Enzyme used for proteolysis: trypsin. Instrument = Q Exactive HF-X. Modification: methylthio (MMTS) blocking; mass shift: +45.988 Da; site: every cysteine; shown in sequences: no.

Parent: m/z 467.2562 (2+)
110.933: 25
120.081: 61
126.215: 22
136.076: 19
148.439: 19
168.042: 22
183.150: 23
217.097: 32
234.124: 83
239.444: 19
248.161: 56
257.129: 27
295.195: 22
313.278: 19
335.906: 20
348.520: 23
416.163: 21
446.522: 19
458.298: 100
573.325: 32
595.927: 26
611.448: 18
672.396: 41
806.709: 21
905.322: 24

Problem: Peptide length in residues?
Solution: 8 residues.

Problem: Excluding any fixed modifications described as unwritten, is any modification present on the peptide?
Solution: Modifications to report: none.

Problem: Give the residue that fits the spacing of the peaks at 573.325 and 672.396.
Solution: A residue mass of 99.068, that of valine (V), matches the observed gap of 99.071.

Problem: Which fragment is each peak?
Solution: 248.161: y2 +TK; 458.298: y4 +PI; 573.325: y5 +D; 672.396: y6 +V; 234.124: a2; 120.081: imm. F

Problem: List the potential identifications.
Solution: NFVDPITK, probability 0.99

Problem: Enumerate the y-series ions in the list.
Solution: y2, y4, y5 and y6.

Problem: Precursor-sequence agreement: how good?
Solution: The calculated m/z equals 467.2556; accordingly, the error equals +1.2 ppm.